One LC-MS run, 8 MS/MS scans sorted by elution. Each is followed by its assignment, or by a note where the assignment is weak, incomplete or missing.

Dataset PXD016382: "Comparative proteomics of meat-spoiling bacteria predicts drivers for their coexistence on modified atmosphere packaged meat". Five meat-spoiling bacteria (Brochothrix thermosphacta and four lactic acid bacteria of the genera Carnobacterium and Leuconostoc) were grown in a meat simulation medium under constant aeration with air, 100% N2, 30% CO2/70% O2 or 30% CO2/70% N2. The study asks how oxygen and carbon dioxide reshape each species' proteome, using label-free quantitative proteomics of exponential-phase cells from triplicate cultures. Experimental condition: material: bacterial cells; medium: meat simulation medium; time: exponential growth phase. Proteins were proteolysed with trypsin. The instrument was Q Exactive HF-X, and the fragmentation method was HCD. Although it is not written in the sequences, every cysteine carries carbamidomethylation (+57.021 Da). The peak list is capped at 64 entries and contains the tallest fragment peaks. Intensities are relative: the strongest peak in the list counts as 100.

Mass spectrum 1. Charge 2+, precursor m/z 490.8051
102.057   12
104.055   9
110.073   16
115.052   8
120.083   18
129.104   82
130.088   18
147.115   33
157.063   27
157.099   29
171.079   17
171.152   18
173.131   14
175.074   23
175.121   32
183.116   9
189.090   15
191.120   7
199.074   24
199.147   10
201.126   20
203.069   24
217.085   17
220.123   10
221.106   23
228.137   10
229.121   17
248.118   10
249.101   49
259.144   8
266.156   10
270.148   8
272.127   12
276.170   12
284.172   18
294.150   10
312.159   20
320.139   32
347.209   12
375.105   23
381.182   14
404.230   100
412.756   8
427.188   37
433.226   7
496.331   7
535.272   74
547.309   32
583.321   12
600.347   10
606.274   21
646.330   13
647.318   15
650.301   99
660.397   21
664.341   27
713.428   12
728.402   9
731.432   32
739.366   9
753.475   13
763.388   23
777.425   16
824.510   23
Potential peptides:
  GVAGTVLVHK, probability 0.99
Chemical formula: C44H77N13O12
Monoisotopic mass: 979.5815 Da
Residues whose order the peaks leave open: G1-V2, G4-V6, L7-V8
Fragment annotation: 129.104 is a2; 147.115 is y1; 157.099 is b2; 824.510 is y8; 130.088 is y1-NH3; 284.172 is y2; 110.073 is immonium H; 753.475 is y7; 228.137 is b3; 412.756 is y8^2; 496.331 is y4
Another precursor seems to contribute: ESIDMGATR, charge 2, m/z 490.23; its peaks: 175.121 is y1; 217.085 is b2; 276.170 is y2; 347.209 is y3; 404.230 is y4; 535.272 is y5; 650.301 is y6; 763.388 is y7

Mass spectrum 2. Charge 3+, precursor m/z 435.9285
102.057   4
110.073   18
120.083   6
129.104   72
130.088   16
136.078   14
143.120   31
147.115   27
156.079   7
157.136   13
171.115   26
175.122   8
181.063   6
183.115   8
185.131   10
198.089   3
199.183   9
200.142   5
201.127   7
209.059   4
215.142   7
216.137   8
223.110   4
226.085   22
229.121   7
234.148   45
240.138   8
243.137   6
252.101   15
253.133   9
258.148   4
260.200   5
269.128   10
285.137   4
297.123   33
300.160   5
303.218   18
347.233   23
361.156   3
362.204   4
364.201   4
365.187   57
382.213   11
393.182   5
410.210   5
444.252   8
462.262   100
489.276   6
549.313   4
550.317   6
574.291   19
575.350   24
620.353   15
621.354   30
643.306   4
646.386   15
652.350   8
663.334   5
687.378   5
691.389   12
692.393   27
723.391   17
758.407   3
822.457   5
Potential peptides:
  LKELVAYADKR, probability 0.90
Chemical formula: C59H100N16O17
Monoisotopic mass: 1304.7452 Da
Organism: Carnobacterium maltaromaticum
Residues whose order the peaks leave open: L1-L4, Y7-D9
Fragment annotation: 234.148 is b4-NH3^2; 303.218 is y2; 723.391 is y6; 136.078 is immonium Y; 652.350 is y5; 175.122 is y1; 822.457 is y7; 102.057 is immonium E

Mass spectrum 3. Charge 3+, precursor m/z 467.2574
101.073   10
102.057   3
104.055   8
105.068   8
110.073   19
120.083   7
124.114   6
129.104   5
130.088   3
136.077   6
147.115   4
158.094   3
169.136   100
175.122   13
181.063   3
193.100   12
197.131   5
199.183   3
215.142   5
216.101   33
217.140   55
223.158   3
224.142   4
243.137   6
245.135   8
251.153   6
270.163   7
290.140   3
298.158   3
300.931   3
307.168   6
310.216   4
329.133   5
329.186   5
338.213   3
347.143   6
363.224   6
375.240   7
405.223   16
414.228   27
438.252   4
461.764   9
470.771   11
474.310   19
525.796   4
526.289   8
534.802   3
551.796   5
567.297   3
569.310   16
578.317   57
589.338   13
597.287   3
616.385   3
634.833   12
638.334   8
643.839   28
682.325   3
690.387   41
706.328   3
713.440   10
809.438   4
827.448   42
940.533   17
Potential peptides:
  LMSQLHTDVSLR, probability 0.99
Chemical formula: C59H102N18O19S
Monoisotopic mass: 1398.7289 Da
Residues whose order the peaks leave open: S10-L11
Fragment annotation: 578.317 is y10^2; 217.140 is a2; 827.448 is y7; 690.387 is y6; 216.101 is internal SQ; 643.839 is y11^2; 414.228 is y7^2; 474.310 is y4; 110.073 is immonium H; 940.533 is y8; 405.223 is y7-H2O^2; 569.310 is y10-H2O^2; 589.338 is y5; 175.122 is y1; 634.833 is y11-H2O^2; 470.771 is y8^2; 101.073 is immonium Q; 461.764 is y8-H2O^2; 104.055 is immonium M; 245.135 is b2; 526.289 is y9-NH3^2; 375.240 is y3; 347.143 is internal MSQ; 251.153 is internal LH; 329.133 is internal MSQ-H2O; 329.186 is internal SQL; 525.796 is y9-H2O^2; 809.438 is y7-H2O; 223.158 is internal LH-CO; 158.094 is y1-NH3; 534.802 is y9^2

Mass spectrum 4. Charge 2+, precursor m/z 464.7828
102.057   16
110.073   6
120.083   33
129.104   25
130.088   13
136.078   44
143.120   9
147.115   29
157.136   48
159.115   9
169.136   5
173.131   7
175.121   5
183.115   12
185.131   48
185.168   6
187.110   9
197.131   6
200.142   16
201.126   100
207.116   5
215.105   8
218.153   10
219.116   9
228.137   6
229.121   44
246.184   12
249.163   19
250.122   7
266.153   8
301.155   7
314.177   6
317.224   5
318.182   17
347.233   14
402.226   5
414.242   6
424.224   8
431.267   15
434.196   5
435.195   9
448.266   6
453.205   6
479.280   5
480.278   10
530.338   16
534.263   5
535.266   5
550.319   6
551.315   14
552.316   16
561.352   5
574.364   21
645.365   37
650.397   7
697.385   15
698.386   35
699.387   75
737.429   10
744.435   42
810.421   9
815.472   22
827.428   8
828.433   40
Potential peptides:
  LAVDVLNGK, probability 0.99
Chemical formula: C41H73N11O13
Monoisotopic mass: 927.5389 Da
Organism: Carnobacterium maltaromaticum
Residues whose order the peaks leave open: N7-G8
Fragment annotation: 185.131 is b2; 157.136 is a2; 744.435 is y7; 645.365 is y6; 147.115 is y1; 129.104 is y1-H2O; 815.472 is y8; 318.182 is y3; 530.338 is y5; 431.267 is y4; 130.088 is y1-NH3; 187.110 is y2-NH3; 301.155 is y3-NH3; 314.177 is y6-H2O^2; 414.242 is y4-NH3

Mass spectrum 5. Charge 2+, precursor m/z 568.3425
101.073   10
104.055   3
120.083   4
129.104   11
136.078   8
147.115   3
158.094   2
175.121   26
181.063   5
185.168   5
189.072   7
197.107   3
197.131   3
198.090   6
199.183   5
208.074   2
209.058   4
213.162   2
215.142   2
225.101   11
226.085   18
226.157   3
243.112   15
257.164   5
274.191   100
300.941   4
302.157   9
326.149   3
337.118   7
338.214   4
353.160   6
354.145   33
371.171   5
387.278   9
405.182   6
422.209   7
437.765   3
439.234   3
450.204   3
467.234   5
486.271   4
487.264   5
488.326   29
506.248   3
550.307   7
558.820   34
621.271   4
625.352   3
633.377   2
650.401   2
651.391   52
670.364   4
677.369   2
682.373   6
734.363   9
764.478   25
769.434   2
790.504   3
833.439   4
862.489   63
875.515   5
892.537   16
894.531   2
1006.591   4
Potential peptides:
  [-17.0265]-QILVGRPDVR, probability 0.90
Chemical formula: C50H86N16O14
Monoisotopic mass: 1134.6509 Da
Organism: Carnobacterium maltaromaticum
Residues whose order the peaks leave open: Q1-L3, V4-R6, P7-D8
Fragment annotation: 274.191 is y2; 862.489 is b8; 175.121 is y1; 101.073 is immonium Q; 682.373 is y6-NH3; 257.164 is y2-NH3; 486.271 is y4; 338.214 is b3; 625.352 is y5-NH3; 197.131 is a2; 650.401 is b6; 158.094 is y1-NH3; 894.531 is y8-NH3; 633.377 is b6-NH3
Another precursor seems to contribute: QNQLYTLVR, charge 2, m/z 567.83; its peaks: 243.112 is b2; 371.171 is b3; 387.278 is y3; 488.326 is y4; 651.391 is y5; 764.478 is y6; 892.537 is y7

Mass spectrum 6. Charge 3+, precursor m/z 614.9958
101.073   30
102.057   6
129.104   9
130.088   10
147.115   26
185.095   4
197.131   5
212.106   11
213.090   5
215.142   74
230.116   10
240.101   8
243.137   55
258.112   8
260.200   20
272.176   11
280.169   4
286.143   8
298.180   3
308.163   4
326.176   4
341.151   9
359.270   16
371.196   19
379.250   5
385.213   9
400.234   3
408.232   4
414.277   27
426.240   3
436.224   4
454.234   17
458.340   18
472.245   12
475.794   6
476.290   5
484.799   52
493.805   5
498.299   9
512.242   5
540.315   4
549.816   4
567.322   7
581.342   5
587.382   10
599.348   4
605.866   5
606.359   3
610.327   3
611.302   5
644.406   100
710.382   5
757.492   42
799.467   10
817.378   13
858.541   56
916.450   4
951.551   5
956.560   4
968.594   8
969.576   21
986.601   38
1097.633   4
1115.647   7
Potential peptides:
  TREDISDVQPDLVLDK, probability 0.90
Chemical formula: C78H131N21O30
Monoisotopic mass: 1841.9371 Da
Organism: Carnobacterium maltaromaticum
Residues whose order the peaks leave open: T1-I5, S6-D7, P10-D11, L12-D15
Fragment annotation: 101.073 is immonium Q; 147.115 is y1; 817.378 is b7; 799.467 is y7; 130.088 is y1-NH3; 587.382 is y5; 129.104 is y1-H2O; 102.057 is immonium E; 308.163 is b5^2; 916.450 is b8; 400.234 is y7^2

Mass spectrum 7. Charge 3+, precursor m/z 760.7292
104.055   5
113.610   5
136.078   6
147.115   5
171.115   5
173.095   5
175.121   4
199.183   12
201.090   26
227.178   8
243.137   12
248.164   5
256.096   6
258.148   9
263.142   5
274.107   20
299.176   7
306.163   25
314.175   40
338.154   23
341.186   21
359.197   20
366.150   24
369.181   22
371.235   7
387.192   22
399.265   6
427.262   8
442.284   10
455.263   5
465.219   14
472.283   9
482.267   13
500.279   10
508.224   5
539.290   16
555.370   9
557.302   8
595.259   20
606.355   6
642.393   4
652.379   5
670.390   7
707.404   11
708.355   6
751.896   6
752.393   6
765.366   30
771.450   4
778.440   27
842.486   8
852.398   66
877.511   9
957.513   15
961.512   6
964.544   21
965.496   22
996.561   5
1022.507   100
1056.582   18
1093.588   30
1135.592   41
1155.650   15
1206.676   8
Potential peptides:
  ETIEVSYGLEYGSDILQVHK, probability 0.60
  NRHDIHIIEERDYITNNK, probability 0.05
More than one sequence is compatible with the scan.
Fragment annotation under the best match: 136.078 is immonium Y; 996.561 is y9; 147.115 is y1

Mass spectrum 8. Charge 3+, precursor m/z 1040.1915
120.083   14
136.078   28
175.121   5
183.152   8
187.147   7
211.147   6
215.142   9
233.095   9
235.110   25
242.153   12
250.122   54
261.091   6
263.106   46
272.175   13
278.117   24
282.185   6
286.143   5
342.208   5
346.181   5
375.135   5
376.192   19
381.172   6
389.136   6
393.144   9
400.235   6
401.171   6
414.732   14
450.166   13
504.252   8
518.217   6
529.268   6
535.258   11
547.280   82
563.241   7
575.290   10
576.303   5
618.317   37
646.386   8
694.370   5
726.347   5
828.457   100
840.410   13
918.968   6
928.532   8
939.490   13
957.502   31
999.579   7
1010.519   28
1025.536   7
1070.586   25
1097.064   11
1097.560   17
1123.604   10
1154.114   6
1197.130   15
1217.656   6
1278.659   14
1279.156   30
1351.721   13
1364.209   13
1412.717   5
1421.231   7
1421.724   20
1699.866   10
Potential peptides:
  NYDGLYSIIGWHPTEAYLYTDKIEEK, probability 0.90
Chemical formula: C145H208N32O45
Monoisotopic mass: 3117.4971 Da
Organism: Carnobacterium maltaromaticum
Residues whose order the peaks leave open: N1-Y2, S7-I8, I9-W11, P13-L18, Y19-D21, K22-K26
Fragment annotation: 250.122 is a2; 1279.156 is y21^2 iso1; 136.078 is immonium Y; 278.117 is b2; 1421.724 is y24^2 iso1; 1097.560 is y18^2 iso1; 1197.130 is y20^2; 1278.659 is y21^2; 450.166 is b4; 1097.064 is y18^2; 1699.866 is y14; 393.144 is b3; 646.386 is y5; 1421.231 is y24^2; 1025.536 is y8; 918.968 is y15^2; 261.091 is b2-NH3; 381.172 is internal GWH; 286.143 is internal DGL; 375.135 is b3-H2O; 1412.717 is y24-NH3^2
Another precursor seems to contribute: TIAENTVDLLGINYYQPR, charge 2, m/z 1040.55; its peaks: 175.121 is y1; 215.142 is b2; 272.175 is y2; 400.235 is y3; 529.268 is b5; 840.410 is y6; 957.502 is b9; 1010.519 is y8; 1070.586 is b10; 1123.604 is y9; 1351.721 is y11